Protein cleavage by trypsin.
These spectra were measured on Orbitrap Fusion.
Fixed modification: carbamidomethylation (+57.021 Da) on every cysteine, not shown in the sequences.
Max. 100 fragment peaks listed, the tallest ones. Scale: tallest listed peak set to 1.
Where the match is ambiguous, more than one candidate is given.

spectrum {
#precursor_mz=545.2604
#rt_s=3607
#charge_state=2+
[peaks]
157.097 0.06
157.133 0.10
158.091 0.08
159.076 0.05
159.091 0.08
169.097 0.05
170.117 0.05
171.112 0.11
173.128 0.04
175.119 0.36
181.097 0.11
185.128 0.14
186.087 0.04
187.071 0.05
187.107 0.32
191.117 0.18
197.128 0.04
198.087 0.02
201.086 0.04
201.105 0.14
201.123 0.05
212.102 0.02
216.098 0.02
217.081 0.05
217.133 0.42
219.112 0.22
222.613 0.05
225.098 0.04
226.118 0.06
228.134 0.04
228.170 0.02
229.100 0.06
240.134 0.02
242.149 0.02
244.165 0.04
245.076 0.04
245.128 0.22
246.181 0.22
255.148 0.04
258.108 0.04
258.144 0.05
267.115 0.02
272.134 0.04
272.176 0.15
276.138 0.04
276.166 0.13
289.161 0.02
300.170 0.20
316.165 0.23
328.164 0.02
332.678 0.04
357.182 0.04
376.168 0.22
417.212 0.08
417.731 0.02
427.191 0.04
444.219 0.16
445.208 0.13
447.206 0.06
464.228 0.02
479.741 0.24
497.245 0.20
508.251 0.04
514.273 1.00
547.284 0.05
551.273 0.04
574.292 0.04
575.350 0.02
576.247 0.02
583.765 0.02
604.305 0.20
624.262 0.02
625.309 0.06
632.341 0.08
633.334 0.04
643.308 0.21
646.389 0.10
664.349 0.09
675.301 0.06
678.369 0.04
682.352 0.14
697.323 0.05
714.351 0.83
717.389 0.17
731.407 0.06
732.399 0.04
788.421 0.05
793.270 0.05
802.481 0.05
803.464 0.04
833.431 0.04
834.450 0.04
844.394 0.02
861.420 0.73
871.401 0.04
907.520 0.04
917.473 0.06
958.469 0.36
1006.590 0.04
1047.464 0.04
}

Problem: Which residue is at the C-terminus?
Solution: The residue is arginine (R).

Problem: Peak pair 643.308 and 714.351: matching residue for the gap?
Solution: Difference 71.043, in line with alanine (A) (residue mass 71.037).

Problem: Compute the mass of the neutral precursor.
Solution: Subtract 1.00728 from the m/z and multiply the result by 2: 1088.506 Da.

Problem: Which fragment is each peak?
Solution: 158.091: y1-17; 175.119: y1; 191.117: internal FA-28; 201.086: internal AE; 201.105: a2; 217.133: internal PF-28; 219.112: internal FA; 226.118: internal PQ; 229.100: b2; 245.128: internal PF; 272.134: y2-17; 289.161: y2; 316.165: internal PFA; 376.168: b3; 445.208: internal PFAE; 447.206: b4; 479.741: y8^2; 497.245: y4-17; 514.273: y4; 576.247: b5; 625.309: y5-18; 643.308: y5; 697.323: y6-17; 714.351: y6; 844.394: y7-17; 861.420: y7; 958.469: y8

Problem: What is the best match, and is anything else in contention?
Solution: MPFAEPQNR
Confidence: 99%

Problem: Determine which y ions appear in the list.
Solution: y1, y2, y4, y5, y6, y7 and y8.

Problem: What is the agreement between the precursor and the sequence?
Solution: Compared with the calculated m/z (545.2609), the error amounts to -1.0 ppm.

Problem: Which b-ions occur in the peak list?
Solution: b2, b3, b4 and b5.

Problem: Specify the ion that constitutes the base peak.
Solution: Ion y4 is the peak at m/z 514.273: the last 4 residues (PQNR), charge 1+.